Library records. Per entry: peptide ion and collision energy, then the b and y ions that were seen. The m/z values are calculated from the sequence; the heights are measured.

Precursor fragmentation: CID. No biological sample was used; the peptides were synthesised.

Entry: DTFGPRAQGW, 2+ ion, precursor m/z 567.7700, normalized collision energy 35
205.097 14 y_1
217.082 4 b_2
262.119 30 y_2
357.688 5 y_6^2
364.150 3 b_3
373.185 3 b_7^2
386.198 4 y_7^2
390.177 5 y_3
421.172 18 b_4
459.733 100 y_8^2
461.214 5 y_4
465.725 5 b_9^2
510.257 4 y_9^2
518.225 2 b_5
617.315 3 y_5
674.326 8 b_6
714.368 41 y_6
745.363 11 b_7
771.390 55 y_7
873.421 51 b_8
918.458 12 y_8
930.443 25 b_9

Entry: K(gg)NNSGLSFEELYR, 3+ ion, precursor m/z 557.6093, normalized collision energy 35
175.119 7 y_1
290.658 2 y_4^2
338.182 65 y_2
355.179 16 y_5^2
357.188 6 b_2
364.688 10 b_6^2
408.204 22 b_7^2
428.714 55 y_6^2
451.266 33 y_3
471.231 3 b_3
472.230 100 y_7^2
481.738 24 b_8^2
528.772 21 y_8^2
546.259 59 b_9^2
580.309 69 y_4
600.798 2 y_10^2
610.781 38 b_10^2
615.284 14 b_5
667.323 63 b_11^2
709.352 71 y_5
728.369 52 b_6
748.854 23 b_12^2
815.401 22 b_7
856.420 26 y_6
943.452 20 y_7
962.469 8 b_8
1091.512 2 b_9

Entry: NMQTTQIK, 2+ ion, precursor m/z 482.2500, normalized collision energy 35
147.113 7 y_1
246.091 28 b_2
260.197 19 y_2
359.708 7 y_6^2
374.149 28 b_3
388.255 10 y_3
425.229 24 y_7^2
475.197 12 b_4
489.303 13 y_4
576.245 3 b_5
590.351 50 y_5
704.303 10 b_6
718.409 100 y_6
817.387 15 b_7

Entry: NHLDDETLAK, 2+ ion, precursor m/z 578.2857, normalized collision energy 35
218.150 6 y_2
252.109 37 b_2
331.234 3 y_3
365.193 17 b_3
432.282 9 y_4
480.220 4 b_4
521.264 40 y_9^2
561.324 100 y_5
595.247 8 b_5
676.351 11 y_6
724.290 6 b_6
791.378 55 y_7
825.337 4 b_7
904.462 90 y_8
938.421 6 b_8
1009.458 10 b_9

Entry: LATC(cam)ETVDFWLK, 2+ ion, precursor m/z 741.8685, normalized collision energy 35
260.197 7 y_2
286.176 4 b_3
446.276 19 y_3
575.249 5 b_5
593.345 25 y_4
599.284 12 y_9^2
649.808 100 y_10^2
676.297 13 b_6
685.326 7 y_11^2
708.372 37 y_5
775.365 5 b_7
807.440 21 y_6
890.392 11 b_8
908.488 41 y_7
1037.461 39 b_9
1197.561 17 y_9
1223.540 5 b_10
1298.609 12 y_10
1336.624 5 b_11
1369.646 1 y_11

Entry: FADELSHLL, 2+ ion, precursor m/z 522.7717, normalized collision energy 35
219.113 20 b_2
235.142 1 y_4^2
245.186 19 y_2
291.684 1 y_5^2
334.140 15 b_3
382.245 11 y_3
400.682 27 b_7^2
413.719 8 y_7^2
449.237 14 y_8^2
457.224 67 b_8^2
463.182 17 b_4
469.277 45 y_4
576.266 13 b_5
582.361 35 y_5
663.298 6 b_6
711.404 13 y_6
800.357 18 b_7
826.430 100 y_7
897.468 11 y_8
913.441 20 b_8

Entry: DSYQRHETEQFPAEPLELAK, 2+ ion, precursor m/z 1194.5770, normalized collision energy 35
460.277 2 y_4
573.361 2 y_5
637.773 7 b_10^2
650.289 6 b_5
670.413 40 y_6
711.308 3 b_11^2
759.834 3 b_12^2
787.348 7 b_6
795.353 3 b_13^2
799.456 5 y_7
801.406 3 y_14^2
859.874 16 b_14^2
870.493 4 y_8
908.400 4 b_15^2
916.391 13 b_7
947.987 3 y_16^2
964.942 6 b_16^2
967.546 52 y_9
1012.016 3 y_17^2
1017.438 6 b_8
1029.464 30 b_17^2
1086.006 30 b_18^2
1093.547 3 y_18^2
1114.614 16 y_10
1121.524 41 b_19^2
1137.063 100 y_19^2
1146.481 24 b_9
1242.673 4 y_11
1274.540 21 b_10
1371.715 4 y_12
1421.608 69 b_11
1472.763 10 y_13
1518.661 2 b_12
1589.698 10 b_13
1601.806 2 y_14
1718.740 58 b_14
1738.865 6 y_15
1928.877 4 b_16

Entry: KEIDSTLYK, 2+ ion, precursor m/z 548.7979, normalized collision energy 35
258.145 5 b_2
310.176 18 y_2
371.229 5 b_3
423.260 5 y_3
484.750 7 y_8^2
486.256 23 b_4
524.308 4 y_4
611.340 43 y_5
674.336 4 b_6
726.367 25 y_6
787.420 16 b_7
839.451 79 y_7
950.483 25 b_8
968.494 100 y_8

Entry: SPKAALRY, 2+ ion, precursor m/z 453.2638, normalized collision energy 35
185.092 7 b_2
261.655 2 y_4^2
313.187 11 b_3
338.182 5 y_2
361.221 100 y_6^2
362.727 23 b_7^2
384.224 10 b_4
409.748 21 y_7^2
522.303 28 y_4
568.345 2 b_6
593.341 52 y_5
721.436 15 y_6
818.488 3 y_7

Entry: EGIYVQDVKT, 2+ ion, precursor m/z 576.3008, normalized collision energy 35
187.071 8 b_2
248.160 41 y_2
300.155 18 b_3
347.229 41 y_3
426.727 13 y_7^2
462.256 51 y_4
463.219 26 b_4
483.269 100 y_8^2
511.779 13 y_9^2
516.772 38 b_9^2
562.287 33 b_5
590.314 77 y_5
689.383 74 y_6
690.346 41 b_6
805.373 36 b_7
852.446 97 y_7
904.441 62 b_8
965.530 8 y_8
1032.536 5 b_9

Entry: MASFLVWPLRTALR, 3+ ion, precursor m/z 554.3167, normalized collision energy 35
175.119 4 y_1
203.085 7 b_2
290.117 3 b_3
413.767 11 y_7^2
437.185 2 b_4
460.288 2 y_4
506.806 31 y_8^2
556.340 2 y_9^2
612.882 32 y_10^2
649.338 4 b_6
686.417 20 y_11^2
687.374 3 b_12^2
729.933 100 y_12^2
765.451 30 y_13^2
835.417 1 b_7

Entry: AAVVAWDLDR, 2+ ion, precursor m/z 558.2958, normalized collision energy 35
175.119 2 y_1
242.150 26 b_3
290.146 12 y_2
341.218 27 b_4
403.230 8 y_3
412.255 48 b_5
437.725 3 y_7^2
487.259 38 y_8^2
518.257 35 y_4
522.777 4 y_9^2
598.335 22 b_6
704.336 100 y_5
713.362 7 b_7
775.373 92 y_6
826.446 10 b_8
874.442 48 y_7
941.473 5 b_9
973.510 7 y_8